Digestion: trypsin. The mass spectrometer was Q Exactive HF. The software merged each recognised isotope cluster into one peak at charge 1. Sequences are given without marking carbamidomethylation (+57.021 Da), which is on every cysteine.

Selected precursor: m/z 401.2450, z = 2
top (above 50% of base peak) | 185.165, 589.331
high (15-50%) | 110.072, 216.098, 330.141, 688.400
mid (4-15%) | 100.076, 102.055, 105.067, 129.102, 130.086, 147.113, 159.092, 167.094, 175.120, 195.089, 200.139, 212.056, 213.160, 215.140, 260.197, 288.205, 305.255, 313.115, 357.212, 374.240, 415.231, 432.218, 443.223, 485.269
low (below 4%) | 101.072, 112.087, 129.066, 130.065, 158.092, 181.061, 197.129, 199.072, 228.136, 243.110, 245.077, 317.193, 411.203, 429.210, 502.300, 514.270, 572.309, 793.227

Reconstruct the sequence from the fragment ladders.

A neutral mass of 800.475 Da follows from the precursor at m/z 401.2450 with charge 2+.

y ions, from the C-terminus, starting at water plus a proton (19.018):
y1 147.113: +128.095 = K
y2 260.197: +113.084 = L/I
y3 374.240: +114.043 = N
y4 502.300: +128.060 = Q
y5 589.331: +87.031 = S
y6 688.400: +99.069 = V
Last y ion to MH+: 113.08 = L/I

The matched sequence, IVSQNIK, has a theoretical mass of 800.476 Da. The steps do not tell L from I, so the letters chosen there are not shown by the ladders.

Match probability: 99%
Fragment assignments:
- 147.113: y1
- 260.197: y2
- 374.240: y3
- 502.300: y4
- 589.331: y5
- 688.400: y6
- 213.160: b2
- 129.102: y1-18
- 130.086: y1-17
- 357.212: y3-17
- 485.269: y4-17
- 572.309: y5-17
- 185.165: a2
- 200.139: internal NI-28
- 216.098: internal SQ
- 228.136: internal NI
- 243.110: internal QN
- 330.141: internal SQN
- 429.210: internal VSQN
- 443.223: internal SQNI
- 101.072: immonium Q